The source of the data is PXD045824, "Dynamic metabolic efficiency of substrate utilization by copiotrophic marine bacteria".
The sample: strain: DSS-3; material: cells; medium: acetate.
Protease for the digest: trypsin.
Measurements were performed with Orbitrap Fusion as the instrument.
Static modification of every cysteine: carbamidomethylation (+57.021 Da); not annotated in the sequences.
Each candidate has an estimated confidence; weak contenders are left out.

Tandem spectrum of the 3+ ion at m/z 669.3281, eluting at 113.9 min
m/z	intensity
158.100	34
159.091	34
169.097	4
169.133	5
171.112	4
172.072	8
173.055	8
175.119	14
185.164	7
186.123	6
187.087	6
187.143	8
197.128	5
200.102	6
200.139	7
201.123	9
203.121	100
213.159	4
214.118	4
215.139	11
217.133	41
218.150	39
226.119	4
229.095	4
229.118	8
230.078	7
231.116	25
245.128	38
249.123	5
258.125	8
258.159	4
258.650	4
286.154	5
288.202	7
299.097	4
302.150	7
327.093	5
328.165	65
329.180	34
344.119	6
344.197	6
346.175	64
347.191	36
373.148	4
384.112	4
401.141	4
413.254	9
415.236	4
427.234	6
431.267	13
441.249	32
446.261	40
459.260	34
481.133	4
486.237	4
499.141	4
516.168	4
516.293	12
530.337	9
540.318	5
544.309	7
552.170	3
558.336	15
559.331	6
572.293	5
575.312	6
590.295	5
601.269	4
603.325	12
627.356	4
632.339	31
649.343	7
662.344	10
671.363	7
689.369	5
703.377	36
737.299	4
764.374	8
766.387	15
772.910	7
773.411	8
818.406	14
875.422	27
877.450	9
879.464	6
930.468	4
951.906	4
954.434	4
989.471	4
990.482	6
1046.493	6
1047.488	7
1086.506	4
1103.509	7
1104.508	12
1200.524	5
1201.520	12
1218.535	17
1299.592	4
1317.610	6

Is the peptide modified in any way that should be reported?
Yes, the peptide is modified: deamidation on N8.

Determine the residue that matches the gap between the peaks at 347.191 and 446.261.
Observed difference: 99.070. Matching residue: valine (V). Residue mass: 99.068.

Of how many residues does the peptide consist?
It contains 19 residues.

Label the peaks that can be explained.
mz,ion
203.121,a2
328.165,b3
346.175,PFT internal
217.133,PF-CO internal
446.261,y4
218.150,y2
245.128,PF internal
347.191,y3
703.377,y6
329.180,y3-H2O
159.091,imm. W
459.260,PFTI internal
632.339,y5
875.422,y8
231.116,b2
1218.535,y12
766.387,y15++
818.406,y7
1201.520,y12-NH3
215.139,TI internal
201.123,y2-NH3
187.143,TI-CO internal
172.072,GN internal
173.055,N[+0.9840]G internal
229.118,VE internal
258.125,AW internal
185.164,IV-CO internal
1103.509,y11
1047.488,y10 isotope
200.139,y2-H2O
671.363,b6-H2O
230.078,N[+0.9840]GG internal
1046.493,y10
1317.610,y13
344.197,VPF internal
344.119,N[+0.9840]GGN internal
249.123,FT internal
1200.524,y12-H2O
689.369,b6
286.154,WV internal
169.133,VP-CO internal
197.128,VP internal
258.159,WV-CO internal
1299.592,y13-H2O
486.237,y9-H2O++
989.471,y9
213.159,IV internal
601.269,y12-NH3++
229.095,GGN internal
373.148,DAW internal

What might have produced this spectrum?
MVPFTIVN[+0.9840]GGNGDAWVEAK
Match confidence: 0.98

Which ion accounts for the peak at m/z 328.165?
Peak at m/z 328.165, assigned b3: the first 3 residues (MVP), charge 1+.

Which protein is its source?
Chaperone protein DnaK (dnaK, Q5LWJ6, Ruegeria pomeroyi), residues 87 to 105.